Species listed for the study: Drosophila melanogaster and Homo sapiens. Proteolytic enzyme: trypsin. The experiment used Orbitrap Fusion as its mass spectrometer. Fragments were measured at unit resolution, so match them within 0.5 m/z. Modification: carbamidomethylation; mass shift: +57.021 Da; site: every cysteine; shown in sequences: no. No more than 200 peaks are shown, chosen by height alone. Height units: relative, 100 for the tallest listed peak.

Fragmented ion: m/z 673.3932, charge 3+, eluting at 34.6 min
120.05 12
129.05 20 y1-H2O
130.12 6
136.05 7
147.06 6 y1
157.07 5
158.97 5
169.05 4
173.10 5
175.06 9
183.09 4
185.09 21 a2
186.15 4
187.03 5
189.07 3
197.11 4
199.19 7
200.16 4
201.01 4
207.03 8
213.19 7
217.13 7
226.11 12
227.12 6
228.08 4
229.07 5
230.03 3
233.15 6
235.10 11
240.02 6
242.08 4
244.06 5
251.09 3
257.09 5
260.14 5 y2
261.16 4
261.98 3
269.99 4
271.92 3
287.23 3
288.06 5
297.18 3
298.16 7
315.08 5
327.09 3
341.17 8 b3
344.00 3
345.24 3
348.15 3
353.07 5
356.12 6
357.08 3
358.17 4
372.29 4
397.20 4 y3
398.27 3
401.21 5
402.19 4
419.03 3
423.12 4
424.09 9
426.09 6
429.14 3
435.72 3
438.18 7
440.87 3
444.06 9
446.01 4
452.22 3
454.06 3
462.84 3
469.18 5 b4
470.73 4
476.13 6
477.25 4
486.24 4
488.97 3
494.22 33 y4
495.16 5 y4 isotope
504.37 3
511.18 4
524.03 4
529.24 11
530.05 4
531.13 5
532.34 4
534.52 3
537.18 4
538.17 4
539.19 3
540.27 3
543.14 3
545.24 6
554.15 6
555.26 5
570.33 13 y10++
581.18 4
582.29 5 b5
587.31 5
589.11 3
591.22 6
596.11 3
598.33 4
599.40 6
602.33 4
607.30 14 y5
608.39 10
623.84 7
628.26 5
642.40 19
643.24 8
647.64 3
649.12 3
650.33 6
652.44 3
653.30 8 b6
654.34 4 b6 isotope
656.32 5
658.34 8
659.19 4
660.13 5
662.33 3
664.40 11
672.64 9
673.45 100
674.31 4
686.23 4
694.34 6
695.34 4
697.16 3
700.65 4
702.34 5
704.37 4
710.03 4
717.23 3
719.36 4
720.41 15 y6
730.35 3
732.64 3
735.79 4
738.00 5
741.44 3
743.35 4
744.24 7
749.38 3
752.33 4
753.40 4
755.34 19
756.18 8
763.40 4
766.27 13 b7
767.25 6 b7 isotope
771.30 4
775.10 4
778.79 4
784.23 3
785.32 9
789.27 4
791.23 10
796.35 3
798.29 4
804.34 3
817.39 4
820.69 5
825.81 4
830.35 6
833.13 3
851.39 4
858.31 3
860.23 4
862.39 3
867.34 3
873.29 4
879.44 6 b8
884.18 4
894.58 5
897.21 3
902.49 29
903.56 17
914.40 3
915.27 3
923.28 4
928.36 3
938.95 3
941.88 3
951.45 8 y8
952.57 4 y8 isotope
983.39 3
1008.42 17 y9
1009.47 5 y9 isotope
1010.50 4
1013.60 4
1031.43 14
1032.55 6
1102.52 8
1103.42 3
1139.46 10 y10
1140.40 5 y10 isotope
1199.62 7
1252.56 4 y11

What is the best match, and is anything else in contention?
1. IVQQIAILMGCAILPHLK (confident)

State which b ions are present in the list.
b3, b4, b5, b6, b7 and b8.

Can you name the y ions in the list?
y1, y2, y3, y4, y5, y6, y8, y9, y10 and y11.